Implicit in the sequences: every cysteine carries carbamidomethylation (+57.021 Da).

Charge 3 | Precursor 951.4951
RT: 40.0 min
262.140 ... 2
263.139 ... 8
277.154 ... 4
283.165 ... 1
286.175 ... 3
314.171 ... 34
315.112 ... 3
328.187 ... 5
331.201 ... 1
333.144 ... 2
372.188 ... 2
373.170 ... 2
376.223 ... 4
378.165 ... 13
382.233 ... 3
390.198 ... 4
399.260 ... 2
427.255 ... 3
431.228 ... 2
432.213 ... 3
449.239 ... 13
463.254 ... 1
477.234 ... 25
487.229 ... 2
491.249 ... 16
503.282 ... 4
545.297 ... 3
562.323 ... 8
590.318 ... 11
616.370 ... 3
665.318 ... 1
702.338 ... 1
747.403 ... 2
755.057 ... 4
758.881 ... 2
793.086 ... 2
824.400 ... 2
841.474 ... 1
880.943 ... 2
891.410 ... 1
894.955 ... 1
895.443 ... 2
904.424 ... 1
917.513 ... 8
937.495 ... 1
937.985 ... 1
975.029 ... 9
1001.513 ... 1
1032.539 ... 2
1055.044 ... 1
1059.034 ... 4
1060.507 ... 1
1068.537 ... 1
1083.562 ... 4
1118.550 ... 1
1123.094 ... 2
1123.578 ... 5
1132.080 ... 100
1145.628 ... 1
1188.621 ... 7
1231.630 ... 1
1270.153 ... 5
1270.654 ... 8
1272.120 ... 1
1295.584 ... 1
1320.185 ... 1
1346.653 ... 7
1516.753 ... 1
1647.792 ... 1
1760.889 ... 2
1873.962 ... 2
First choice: VDVYIPGCPPRPEQVLDGLMLLQDK (99%)
Chemical formula: C127H206N32O38S2; Theoretical neutral mass: 2851.4612 Da; Precursor mass error: +0.8 ppm; Backbone bonds with an ion: 14 of 24; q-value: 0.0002; Source protein: NADH-quinone oxidoreductase subunit B (nuoB, Q1D8S3); Species: Myxococcus xanthus; Peptide ends: one end was not made by the enzyme; Residues the ladder does not order: V1-V3, P9-V15, G18-L19, D24-K25
Matched peaks: {"262.14": "y2", "263.14": "int. VY", "277.15": "int. YI", "286.18": "a3", "314.17": "b3", "315.11": "int. PGC", "328.19": "int. VLD", "372.19": "y3-H2O", "373.17": "y3-NH3", "376.22": "int. VYI", "378.17": "int. DVY", "390.20": "y3", "431.23": "int. YIPG", "449.24": "a4", "477.23": "b4", "491.25": "int. DVYI", "503.28": "y4", "562.32": "a5", "590.32": "b5", "616.37": "y5", "665.32": "int. PGCPPR", "747.40": "y6", "904.42": "b8", "917.51": "y8", "975.03": "y17²⁺", "1032.54": "y9", "1055.04": "y18²⁺", "1083.56": "y19²⁺", "1123.58": "y20-NH3²⁺", "1132.08": "y20²⁺", "1145.63": "y10", "1188.62": "y21²⁺", "1270.15": "y22²⁺", "1270.65": "y22²⁺ isotope"}

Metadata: Sample source (organism): Myxococcus xanthus DK 1622. The protease used was trypsin. Instrument used: Orbitrap Exploris 480. Fragmentation used: HCD.